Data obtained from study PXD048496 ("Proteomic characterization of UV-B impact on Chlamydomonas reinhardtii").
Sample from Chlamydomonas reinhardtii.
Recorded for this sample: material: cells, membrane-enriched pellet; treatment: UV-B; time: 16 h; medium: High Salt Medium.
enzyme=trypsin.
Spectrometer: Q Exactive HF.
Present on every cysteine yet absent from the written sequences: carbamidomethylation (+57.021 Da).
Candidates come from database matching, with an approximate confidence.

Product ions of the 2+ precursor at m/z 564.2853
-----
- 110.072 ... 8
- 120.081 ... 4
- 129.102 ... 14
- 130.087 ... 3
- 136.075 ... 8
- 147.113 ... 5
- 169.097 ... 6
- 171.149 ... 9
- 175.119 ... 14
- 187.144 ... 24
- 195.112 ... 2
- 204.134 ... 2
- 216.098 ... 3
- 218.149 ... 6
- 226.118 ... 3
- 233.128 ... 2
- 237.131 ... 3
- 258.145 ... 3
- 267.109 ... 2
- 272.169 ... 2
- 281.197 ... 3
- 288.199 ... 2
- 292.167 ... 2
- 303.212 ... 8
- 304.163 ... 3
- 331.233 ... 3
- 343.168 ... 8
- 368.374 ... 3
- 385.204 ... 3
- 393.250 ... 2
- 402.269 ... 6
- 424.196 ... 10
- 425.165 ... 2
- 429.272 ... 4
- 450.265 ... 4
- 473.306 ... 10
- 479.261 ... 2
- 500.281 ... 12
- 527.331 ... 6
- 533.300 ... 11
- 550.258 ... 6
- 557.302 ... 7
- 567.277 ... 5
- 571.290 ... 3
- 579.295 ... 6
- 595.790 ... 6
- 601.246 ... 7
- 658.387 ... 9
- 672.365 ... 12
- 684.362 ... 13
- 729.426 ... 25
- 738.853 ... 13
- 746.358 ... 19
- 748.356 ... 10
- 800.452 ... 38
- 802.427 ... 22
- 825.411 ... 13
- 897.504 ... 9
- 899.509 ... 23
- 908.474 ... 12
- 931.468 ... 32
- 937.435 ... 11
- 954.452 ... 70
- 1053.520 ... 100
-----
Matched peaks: [(147.113, "y1"), (218.149, "y2"), (331.233, "y3"), (402.269, "y4"), (473.306, "y5"), (658.387, "y7"), (729.426, "y8"), (800.452, "y9"), (897.504, "y10"), (129.102, "y1-H2O"), (130.087, "y1-NH3")]
Peptide matches: {"DDPAANAAALAK": "90%"}
Elemental formula: C47H78N14O18; Precursor mass error: -5.1 ppm; Explained intensity: 18%; Precursor neutral mass: 1126.556 Da